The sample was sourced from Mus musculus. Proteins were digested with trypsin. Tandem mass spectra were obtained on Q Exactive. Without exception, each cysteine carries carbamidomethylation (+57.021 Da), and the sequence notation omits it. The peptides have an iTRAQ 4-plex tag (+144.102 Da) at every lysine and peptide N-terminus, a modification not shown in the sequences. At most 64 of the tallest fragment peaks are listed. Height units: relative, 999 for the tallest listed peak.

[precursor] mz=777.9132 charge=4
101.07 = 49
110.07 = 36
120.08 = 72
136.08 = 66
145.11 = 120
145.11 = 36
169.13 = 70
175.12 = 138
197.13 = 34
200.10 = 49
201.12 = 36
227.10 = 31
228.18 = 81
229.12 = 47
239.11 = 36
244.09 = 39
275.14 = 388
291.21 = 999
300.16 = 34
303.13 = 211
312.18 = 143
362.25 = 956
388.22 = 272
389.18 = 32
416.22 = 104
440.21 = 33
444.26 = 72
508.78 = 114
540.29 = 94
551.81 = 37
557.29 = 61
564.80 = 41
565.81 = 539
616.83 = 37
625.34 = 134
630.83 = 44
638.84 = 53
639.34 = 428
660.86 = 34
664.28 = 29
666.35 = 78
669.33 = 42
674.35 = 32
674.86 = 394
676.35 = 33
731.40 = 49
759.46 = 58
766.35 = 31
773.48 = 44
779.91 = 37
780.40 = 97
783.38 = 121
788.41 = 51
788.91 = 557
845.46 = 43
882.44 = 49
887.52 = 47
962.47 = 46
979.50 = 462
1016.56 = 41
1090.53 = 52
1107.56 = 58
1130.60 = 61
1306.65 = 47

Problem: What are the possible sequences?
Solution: QKEVNENFAIDLIAQQPVNEVEHR 99%

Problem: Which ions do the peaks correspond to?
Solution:
175.12: y1
312.18: y2
540.29: y4
669.33: y5
783.38: y6
882.44: y7
979.50: y8
1107.56: y9
1306.65: y11
773.48: b4
887.52: b5
444.26: b5^2+
1016.56: b6
508.78: b6^2+
1130.60: b7
565.81: b7^2+
639.34: b8^2+
674.86: b9^2+
731.40: b10^2+
788.91: b11^2+
845.46: b12^2+
766.35: y6-NH3
962.47: y8-NH3
1090.53: y9-NH3
557.29: b7-NH3^2+
630.83: b8-NH3^2+
666.35: b9-NH3^2+
779.91: b11-H2O^2+
780.40: b11-NH3^2+
169.13: PV-CO internal
197.13: PV internal
200.10: AQ internal
201.12: EV-CO internal
229.12: EV internal
244.09: NE internal
300.16: AID internal
440.21: PVNE internal
101.07: imm(Q)
110.07: imm(H)
120.08: imm(F)
145.11: tag ion

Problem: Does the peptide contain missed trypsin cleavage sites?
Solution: The count is 1, after K2.

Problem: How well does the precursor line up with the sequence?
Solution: The theoretical m/z is 777.9134, which gives an error of -0.2 ppm.

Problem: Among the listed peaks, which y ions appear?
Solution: y1, y2, y4, y5, y6, y7, y8, y9 and y11.